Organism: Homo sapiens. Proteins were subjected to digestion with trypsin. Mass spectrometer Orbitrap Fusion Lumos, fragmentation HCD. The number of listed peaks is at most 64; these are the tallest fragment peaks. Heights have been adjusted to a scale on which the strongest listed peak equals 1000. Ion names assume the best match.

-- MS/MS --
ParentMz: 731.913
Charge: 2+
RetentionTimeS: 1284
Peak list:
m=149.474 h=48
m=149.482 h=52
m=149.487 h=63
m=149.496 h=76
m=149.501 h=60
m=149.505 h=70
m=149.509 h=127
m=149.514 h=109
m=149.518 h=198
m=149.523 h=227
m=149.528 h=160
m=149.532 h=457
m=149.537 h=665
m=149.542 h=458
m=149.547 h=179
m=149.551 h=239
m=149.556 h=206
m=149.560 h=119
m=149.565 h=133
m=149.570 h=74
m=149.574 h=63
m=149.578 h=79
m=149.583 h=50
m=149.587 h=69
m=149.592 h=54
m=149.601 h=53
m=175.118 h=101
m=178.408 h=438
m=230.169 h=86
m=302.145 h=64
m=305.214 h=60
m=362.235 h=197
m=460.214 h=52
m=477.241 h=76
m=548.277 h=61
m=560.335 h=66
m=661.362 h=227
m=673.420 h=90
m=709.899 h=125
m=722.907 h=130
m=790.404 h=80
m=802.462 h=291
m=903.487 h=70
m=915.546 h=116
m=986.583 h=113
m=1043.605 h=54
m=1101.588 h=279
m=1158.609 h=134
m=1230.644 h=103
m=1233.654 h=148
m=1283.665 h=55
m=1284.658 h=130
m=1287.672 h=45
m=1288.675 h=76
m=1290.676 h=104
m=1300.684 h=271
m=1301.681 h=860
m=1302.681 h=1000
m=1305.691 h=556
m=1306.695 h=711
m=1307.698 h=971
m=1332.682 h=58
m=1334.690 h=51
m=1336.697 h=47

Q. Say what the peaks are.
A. y1 (175.118), y3-NH3 (302.145), whole tag (305.214), b1 (362.235), y5-NH3 (460.214), y5 (477.241), y6 (548.277), b3 (560.335), y7 (661.362), b4 (673.420), precursor-H2O++ (722.907), y8 (790.404), b5 (802.462), y9 (903.487), b6 (915.546), b7 (986.583), b8 (1043.605), y11 (1101.588)

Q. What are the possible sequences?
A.
* [TMTpro]-GPTLELAGTGSR: confident

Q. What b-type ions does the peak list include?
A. b1, b3, b4, b5, b6, b7 and b8.

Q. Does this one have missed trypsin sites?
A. No, none.

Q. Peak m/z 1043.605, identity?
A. The ion b8 accounts for m/z 1043.605: the first 8 residues (GPTLELAG), charge 1+.